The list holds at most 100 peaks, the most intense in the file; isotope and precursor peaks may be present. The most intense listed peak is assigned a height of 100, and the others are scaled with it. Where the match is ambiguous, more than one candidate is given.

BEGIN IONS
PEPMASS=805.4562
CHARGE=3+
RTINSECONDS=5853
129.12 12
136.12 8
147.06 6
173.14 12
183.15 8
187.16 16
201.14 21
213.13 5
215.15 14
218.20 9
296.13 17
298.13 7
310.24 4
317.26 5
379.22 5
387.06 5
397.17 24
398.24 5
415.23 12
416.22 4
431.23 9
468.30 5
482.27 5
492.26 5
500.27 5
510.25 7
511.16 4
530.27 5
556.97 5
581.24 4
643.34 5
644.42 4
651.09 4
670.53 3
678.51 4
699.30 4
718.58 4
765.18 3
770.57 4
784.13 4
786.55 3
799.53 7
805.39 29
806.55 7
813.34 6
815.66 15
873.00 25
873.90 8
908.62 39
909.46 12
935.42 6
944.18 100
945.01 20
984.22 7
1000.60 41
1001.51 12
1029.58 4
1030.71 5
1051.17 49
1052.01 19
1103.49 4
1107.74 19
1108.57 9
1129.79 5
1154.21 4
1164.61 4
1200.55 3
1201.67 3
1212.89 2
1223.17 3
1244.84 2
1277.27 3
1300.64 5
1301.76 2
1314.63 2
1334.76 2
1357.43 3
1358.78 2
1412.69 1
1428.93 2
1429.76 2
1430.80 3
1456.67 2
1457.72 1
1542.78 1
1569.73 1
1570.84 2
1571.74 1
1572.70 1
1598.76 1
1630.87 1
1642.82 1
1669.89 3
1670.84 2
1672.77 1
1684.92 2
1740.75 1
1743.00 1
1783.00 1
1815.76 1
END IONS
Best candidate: none found
Precursor neutral mass: 2413.347 Da

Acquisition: Protease: trypsin. How were the spectra acquired? On Orbitrap Fusion, using HCD. The fragment scans are low resolution (about ±0.5 m/z).